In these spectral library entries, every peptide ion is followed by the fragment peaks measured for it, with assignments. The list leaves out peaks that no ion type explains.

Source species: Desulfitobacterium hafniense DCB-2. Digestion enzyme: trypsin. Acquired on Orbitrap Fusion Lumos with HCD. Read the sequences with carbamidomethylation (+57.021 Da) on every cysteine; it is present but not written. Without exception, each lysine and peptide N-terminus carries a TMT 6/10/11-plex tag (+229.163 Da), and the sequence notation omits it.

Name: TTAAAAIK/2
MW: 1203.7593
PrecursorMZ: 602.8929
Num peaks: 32
173.094 3 int. TA
214.121 5 int. AAA
230.173 100 whole tag
244.132 5 int. TAA
285.159 3 int. AAAA
303.226 19 a1+
315.170 5 int. TAAA
331.222 29 b1+
376.280 57 y1+
404.275 10 a2+
414.260 6 b2-H2O+
432.271 31 b2+
475.313 15 a3+
485.298 6 b3-H2O+
489.366 30 y2+
503.309 45 b3+
546.351 11 a4+
560.404 30 y3+
574.346 59 b4+
593.888 4 parent-H2O++
617.389 9 a5+
627.373 2 b5-H2O+
631.441 28 y4+
645.384 70 b5+
688.427 7 a6+
698.411 3 b6-H2O+
702.479 22 y5+
716.422 64 b6+
773.517 14 y6+
801.512 4 a7+
829.508 18 b7+
874.566 18 y7+
ID confidence: 99%

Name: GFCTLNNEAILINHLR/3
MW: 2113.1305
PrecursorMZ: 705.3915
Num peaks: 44
110.072 14 imm. H
175.120 31 y1+
226.084 10 int. NE-H2O
228.136 6 int. LN
229.095 14 int. NN
230.172 10 whole tag
244.095 17 int. NE
252.111 17 int. NH
287.194 12 b1+
288.205 10 y2+
315.132 8 int. NEA
358.138 10 int. NNE
365.196 22 int. INH
406.269 9 a2+
408.238 14 y3-NH3+
425.266 15 y3+
434.264 32 b2+
478.281 9 int. LINH
522.283 17 y4-NH3+
539.309 33 y4+
566.301 12 a3+
594.296 58 b3+
635.368 8 y5-NH3+
652.394 57 y5+
667.349 24 a4+
677.334 27 b4-H2O+
695.344 100 b4+
748.452 10 y6-NH3+
765.479 84 y6+
780.434 20 a5+
808.430 50 b5+
861.537 6 y7-NH3+
878.564 61 y7+
922.473 44 b6+
949.602 51 y8+
1019.488 9 b7-NH3+
1036.518 12 b7+
1078.646 15 y9+
1148.535 7 b8-NH3+
1165.560 14 b8+
1192.688 14 y10+
1219.572 9 b9-NH3+
1236.596 17 b9+
1306.734 9 y11+
ID confidence: 99%

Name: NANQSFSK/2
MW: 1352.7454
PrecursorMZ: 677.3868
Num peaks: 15
120.082 7 imm. F
230.172 100 whole tag
316.221 11 a1+
344.217 29 b1+
376.280 27 y1+
387.259 7 a2+
415.254 15 b2+
463.313 7 y2+
529.297 8 b3+
610.382 8 y3+
657.358 14 b4+
668.873 11 parent-NH3++
697.416 16 y4+
744.388 9 b5+
939.517 10 y6+
ID confidence: 99%

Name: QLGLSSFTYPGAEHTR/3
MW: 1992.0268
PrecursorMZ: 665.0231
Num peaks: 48
110.072 8 imm. H
120.082 46 imm. F
136.077 54 imm. Y
155.083 6 int. PG
175.120 10 y1+
221.105 2 int. HT-H2O
226.120 4 int. PGA
230.172 10 whole tag
231.115 9 int. FT-H2O
239.116 3 int. HT
249.125 5 int. FT
267.111 4 int. EH
276.169 6 y2+
318.147 7 int. YPG
330.237 6 a1+
335.670 3 y6++
355.164 5 int. PGAE
358.232 23 b1+
384.197 22 y7++
396.202 4 y3-NH3+
413.229 16 y3+
443.322 3 a2+
471.317 15 b2+
492.224 6 int. PGAEH
528.339 45 b3+
542.273 5 y4+
613.310 7 y5+
613.429 9 a4+
641.424 33 b4+
653.306 3 y6-NH3+
670.332 33 y6+
700.461 3 a5+
710.446 13 b5-H2O+
728.457 30 b5+
749.375 4 y7-H2O+
750.360 13 y7-NH3+
767.385 100 y7+
787.494 8 a6+
797.479 28 b6-H2O+
815.490 31 b6+
930.450 14 y8+
934.564 7 a7+
944.548 5 b7-H2O+
962.559 12 b7+
1031.499 12 y9+
1035.613 4 a8+
1045.597 19 b8-H2O+
1063.608 12 b8+
ID confidence: 99%